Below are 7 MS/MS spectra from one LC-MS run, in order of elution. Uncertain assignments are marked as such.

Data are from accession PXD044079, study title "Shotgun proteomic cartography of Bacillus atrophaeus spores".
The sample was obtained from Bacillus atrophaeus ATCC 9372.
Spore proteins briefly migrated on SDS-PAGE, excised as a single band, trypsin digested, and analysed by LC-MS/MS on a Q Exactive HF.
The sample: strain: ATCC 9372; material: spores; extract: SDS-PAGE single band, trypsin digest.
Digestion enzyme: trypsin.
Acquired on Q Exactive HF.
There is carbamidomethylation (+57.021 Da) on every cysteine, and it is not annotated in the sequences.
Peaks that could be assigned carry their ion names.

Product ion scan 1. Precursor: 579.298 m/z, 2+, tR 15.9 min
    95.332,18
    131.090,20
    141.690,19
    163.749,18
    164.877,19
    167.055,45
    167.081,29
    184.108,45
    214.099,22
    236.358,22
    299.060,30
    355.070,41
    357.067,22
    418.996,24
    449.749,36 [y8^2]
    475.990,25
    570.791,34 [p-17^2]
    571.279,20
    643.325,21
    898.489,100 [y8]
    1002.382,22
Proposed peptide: QMPGHFGQKK - 60%

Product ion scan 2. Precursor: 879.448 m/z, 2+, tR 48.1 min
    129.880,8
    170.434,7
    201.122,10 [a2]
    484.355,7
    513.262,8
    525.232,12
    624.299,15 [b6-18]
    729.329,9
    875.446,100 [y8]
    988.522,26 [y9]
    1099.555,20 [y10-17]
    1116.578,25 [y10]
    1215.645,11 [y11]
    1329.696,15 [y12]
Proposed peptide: EVAENVQLPASDTEKK - 90%
Chemical formula: C74H124N20O29; Cleavages seen: 5 of 15

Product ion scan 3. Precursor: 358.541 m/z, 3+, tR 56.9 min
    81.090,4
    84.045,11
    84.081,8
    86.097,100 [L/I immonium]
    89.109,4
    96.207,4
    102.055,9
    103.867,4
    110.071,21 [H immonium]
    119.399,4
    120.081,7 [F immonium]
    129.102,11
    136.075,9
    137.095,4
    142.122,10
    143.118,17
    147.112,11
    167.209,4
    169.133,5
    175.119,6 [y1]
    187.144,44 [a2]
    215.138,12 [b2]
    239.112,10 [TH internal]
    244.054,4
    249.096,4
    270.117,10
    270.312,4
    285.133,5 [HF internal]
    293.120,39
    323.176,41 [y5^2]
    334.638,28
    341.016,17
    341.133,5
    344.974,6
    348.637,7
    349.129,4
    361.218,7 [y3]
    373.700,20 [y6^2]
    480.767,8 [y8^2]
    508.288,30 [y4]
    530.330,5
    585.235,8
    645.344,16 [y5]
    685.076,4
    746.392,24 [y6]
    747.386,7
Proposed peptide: LTITHFVSR - 99%
Chemical formula: C49H80N14O13; Cleavages seen: 7 of 8

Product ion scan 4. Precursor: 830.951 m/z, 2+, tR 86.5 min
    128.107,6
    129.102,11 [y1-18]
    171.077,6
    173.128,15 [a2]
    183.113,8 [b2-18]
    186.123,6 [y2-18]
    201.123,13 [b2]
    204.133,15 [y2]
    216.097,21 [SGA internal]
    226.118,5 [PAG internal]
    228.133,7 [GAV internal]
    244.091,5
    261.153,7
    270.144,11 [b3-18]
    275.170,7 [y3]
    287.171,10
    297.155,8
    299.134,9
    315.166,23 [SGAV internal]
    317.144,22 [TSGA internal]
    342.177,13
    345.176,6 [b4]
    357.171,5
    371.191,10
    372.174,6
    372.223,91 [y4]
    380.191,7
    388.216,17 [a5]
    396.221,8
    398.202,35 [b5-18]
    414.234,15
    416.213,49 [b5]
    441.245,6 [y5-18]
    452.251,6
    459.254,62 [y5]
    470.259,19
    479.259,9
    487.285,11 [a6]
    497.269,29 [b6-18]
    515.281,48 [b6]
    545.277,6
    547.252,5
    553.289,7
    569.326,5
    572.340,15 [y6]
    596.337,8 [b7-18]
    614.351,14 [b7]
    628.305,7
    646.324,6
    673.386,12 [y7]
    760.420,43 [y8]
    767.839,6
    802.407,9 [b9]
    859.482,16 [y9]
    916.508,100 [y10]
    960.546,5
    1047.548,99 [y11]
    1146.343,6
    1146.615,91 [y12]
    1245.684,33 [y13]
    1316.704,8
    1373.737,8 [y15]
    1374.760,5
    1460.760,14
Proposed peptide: VTSGAVVMGVSTLSPAGK - 99%
Chemical formula: C71H125N19O24S; Cleavages seen: 15 of 17

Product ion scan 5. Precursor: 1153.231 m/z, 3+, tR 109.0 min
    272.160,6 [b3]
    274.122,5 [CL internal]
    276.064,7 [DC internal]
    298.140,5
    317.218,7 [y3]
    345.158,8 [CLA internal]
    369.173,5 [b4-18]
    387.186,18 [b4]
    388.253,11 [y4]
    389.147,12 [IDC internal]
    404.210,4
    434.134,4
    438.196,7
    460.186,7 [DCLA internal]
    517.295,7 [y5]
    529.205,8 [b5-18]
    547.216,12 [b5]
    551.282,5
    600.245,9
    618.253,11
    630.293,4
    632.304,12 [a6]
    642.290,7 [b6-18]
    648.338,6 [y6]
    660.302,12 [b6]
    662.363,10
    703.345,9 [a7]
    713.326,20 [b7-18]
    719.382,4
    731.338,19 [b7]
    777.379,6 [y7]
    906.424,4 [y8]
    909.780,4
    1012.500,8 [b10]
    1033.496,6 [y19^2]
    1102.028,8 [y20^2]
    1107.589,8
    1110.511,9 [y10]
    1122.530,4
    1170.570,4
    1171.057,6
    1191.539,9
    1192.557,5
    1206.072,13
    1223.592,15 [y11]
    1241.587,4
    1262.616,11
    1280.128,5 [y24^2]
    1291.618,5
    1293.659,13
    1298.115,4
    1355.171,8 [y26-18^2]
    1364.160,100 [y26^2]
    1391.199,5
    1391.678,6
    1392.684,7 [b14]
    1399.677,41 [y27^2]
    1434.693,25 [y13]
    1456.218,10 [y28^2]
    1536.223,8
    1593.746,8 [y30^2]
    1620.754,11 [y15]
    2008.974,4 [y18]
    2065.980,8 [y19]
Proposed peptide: TGIDCLAPALGSVHGPYKGEPNLGFEEMEAIGK - 99%
Chemical formula: C152H237N39O49S2; Cleavages seen: 20 of 32

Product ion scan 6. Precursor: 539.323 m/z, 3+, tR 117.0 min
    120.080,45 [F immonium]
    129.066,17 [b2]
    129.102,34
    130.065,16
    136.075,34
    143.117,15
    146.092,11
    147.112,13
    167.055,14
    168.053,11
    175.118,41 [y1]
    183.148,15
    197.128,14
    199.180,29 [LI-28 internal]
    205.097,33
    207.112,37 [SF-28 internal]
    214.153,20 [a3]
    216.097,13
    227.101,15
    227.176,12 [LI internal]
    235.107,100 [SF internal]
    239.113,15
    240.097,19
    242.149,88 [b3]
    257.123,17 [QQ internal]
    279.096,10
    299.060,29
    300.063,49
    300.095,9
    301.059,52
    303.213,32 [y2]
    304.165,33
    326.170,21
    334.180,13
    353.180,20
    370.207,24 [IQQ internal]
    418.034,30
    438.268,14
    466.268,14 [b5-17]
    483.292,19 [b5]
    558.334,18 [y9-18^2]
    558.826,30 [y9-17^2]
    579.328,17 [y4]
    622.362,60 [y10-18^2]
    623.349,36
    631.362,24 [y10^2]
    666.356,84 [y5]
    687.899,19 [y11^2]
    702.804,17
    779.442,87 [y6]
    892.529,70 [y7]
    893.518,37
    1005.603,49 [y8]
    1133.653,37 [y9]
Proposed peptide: AGLIQQILLSFEKR - 99%
Chemical formula: C74H126N20O20; Cleavages seen: 11 of 13

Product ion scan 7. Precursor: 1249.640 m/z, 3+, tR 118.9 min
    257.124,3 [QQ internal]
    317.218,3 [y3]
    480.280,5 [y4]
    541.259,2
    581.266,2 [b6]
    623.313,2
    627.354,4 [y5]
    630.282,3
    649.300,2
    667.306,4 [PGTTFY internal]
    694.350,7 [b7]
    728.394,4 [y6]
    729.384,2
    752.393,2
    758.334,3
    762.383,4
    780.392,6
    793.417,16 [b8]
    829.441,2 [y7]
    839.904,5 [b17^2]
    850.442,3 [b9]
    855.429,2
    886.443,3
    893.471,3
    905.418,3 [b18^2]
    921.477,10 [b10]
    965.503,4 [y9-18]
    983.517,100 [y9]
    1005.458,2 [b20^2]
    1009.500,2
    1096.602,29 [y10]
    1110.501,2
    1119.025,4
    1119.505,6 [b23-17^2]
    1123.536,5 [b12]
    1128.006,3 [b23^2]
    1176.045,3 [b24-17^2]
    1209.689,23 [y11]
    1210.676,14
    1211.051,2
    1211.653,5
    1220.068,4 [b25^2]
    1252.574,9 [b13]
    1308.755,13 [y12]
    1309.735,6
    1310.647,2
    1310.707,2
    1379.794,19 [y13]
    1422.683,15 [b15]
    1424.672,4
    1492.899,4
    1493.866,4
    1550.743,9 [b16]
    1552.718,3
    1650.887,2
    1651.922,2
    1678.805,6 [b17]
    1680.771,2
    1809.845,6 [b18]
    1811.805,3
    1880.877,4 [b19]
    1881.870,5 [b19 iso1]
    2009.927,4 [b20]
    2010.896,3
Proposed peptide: AVSADHLVGASDEGIQQMAESGTIAVLLPGTTFYLGK - 99%
Chemical formula: C165H264N42O55S; Cleavages seen: 24 of 36